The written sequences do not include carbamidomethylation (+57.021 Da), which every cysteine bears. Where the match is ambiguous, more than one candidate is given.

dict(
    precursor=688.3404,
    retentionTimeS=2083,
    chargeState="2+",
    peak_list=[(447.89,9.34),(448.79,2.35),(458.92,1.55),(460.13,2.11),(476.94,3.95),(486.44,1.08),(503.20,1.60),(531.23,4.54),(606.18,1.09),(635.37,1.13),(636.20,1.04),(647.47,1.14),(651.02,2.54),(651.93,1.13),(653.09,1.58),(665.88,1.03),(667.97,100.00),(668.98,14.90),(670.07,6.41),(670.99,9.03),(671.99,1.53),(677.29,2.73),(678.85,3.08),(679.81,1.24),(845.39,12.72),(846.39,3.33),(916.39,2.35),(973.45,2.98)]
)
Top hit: APAYGAPAPAYGGGR - 90%
PTMs: none; Chemical formula: C62H90N18O18; Precursor error: -1.3 ppm; Intensity explained: 16%; Bond coverage: 4 of 14; Measured neutral mass: 1374.666 Da
Assignments:
460.13 b(5)
531.23 b(6)
677.29 y(7)
845.39 y(9)
846.39 y(9) 13C
916.39 y(10)
973.45 y(11)

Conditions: Protease used: trypsin. Spectra were acquired by CID fragmentation. MS2 resolution: low (0.5 m/z tolerance).